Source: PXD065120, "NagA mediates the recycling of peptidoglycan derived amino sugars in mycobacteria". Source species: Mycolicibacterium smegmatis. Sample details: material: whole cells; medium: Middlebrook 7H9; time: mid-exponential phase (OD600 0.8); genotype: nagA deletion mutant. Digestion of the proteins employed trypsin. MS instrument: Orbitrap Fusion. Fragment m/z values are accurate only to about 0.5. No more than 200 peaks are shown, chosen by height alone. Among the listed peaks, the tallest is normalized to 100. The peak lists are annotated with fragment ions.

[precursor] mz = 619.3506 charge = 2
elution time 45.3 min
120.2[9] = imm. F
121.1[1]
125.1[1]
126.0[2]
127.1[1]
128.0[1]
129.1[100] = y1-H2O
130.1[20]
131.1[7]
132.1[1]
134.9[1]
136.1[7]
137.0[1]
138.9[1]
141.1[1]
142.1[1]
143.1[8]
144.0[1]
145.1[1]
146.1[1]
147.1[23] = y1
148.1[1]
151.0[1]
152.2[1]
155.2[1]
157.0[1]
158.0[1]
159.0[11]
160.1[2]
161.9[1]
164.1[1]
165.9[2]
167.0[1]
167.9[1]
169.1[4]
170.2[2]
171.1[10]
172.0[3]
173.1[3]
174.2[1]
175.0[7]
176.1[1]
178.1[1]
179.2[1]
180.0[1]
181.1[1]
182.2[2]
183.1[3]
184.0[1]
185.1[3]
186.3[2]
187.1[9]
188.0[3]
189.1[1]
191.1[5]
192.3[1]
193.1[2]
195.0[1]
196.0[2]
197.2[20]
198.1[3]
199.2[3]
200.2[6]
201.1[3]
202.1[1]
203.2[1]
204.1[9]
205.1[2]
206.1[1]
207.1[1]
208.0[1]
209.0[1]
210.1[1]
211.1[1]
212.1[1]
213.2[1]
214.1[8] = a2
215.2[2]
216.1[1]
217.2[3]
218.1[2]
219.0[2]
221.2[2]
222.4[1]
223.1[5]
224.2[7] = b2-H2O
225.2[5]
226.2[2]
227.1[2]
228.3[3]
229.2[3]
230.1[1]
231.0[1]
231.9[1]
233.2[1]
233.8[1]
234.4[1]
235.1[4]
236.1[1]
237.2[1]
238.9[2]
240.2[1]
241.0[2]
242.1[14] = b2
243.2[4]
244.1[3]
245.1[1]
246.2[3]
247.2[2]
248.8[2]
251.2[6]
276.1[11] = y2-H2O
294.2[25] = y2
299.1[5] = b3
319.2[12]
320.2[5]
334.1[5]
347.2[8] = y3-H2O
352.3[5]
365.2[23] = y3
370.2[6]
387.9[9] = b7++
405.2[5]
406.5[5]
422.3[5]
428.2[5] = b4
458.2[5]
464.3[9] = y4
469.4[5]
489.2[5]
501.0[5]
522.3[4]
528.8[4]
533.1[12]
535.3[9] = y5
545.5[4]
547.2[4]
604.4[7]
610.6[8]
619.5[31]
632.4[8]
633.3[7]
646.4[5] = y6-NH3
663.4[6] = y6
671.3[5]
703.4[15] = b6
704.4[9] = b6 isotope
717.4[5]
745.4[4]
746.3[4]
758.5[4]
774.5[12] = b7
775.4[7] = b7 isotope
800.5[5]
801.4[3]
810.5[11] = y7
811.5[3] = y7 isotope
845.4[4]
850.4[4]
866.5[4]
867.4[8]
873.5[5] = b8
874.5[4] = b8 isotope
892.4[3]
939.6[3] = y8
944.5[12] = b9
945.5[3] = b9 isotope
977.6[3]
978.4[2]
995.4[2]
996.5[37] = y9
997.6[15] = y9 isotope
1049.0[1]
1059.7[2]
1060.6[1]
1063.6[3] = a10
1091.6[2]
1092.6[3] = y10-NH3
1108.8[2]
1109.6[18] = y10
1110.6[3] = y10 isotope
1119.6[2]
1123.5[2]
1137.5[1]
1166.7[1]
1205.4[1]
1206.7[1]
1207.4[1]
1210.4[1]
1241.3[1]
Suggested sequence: KIGEFQAVAFK (99%)
Theoretical neutral mass: 1236.6867 Da
Precursor mass error: -0.0 ppm
Protein: Acyl-CoA dehydrogenase (MSMEG_0531, A0QPV4)
Protein positions: 293-303
Organism: Mycolicibacterium smegmatis